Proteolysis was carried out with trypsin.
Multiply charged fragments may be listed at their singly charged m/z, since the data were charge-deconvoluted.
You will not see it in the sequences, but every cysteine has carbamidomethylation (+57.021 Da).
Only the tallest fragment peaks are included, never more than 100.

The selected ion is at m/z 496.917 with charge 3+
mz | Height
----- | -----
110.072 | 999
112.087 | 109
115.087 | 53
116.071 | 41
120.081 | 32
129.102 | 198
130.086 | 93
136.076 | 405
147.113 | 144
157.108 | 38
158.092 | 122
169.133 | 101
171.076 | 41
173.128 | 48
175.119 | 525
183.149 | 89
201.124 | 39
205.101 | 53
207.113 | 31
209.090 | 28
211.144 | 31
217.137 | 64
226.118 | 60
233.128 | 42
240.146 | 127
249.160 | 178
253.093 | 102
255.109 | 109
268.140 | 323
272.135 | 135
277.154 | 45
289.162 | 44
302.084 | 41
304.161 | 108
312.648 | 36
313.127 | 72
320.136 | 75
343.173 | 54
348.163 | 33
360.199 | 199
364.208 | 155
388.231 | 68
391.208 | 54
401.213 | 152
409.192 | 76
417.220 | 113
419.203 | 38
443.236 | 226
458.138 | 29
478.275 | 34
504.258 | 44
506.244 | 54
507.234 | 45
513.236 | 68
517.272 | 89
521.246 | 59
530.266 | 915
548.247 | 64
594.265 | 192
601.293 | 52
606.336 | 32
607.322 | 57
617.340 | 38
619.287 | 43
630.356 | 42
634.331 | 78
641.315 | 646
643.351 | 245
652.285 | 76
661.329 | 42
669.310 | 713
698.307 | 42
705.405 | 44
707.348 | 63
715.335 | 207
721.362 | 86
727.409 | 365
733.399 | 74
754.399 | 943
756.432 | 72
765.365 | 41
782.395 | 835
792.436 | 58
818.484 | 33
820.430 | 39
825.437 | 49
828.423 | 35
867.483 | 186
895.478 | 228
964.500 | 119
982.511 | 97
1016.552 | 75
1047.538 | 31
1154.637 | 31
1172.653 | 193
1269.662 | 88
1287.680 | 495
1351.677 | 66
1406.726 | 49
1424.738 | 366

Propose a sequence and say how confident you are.
HDRPYLLSM(ox)ANR, 99%

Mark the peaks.
  110.07 imm(H)
  112.09 imm(R-NH3)
  136.08 imm(Y)
  157.11 y1-H2O
  158.09 y1-NH3
  175.12 y1
  205.10 b3^2
  253.09 b2
  272.14 y2-NH3
  289.16 y2
  343.17 y3-NH3
  360.20 y3
  409.19 b3
  443.24 y4-CH4SO
  506.24 b4
  507.23 y4
  530.27 y5-CH4SO
  594.27 y5
  641.32 a5
  643.35 y6-CH4SO
  652.29 b5-NH3
  669.31 b5
  707.35 y6
  721.36 int PYLLSM(ox)
  754.40 a6
  756.43 y7-CH4SO
  765.37 b6-NH3
  782.40 b6
  820.43 y7
  867.48 a7
  895.48 b7
  964.50 b8-H2O
  982.51 b8
  1016.55 y9-CH4SO
  1172.65 y10-CH4SO
  1287.68 y11-CH4SO
  1351.68 y11

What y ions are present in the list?
y1, y2, y3, y4, y5, y6, y7 and y11.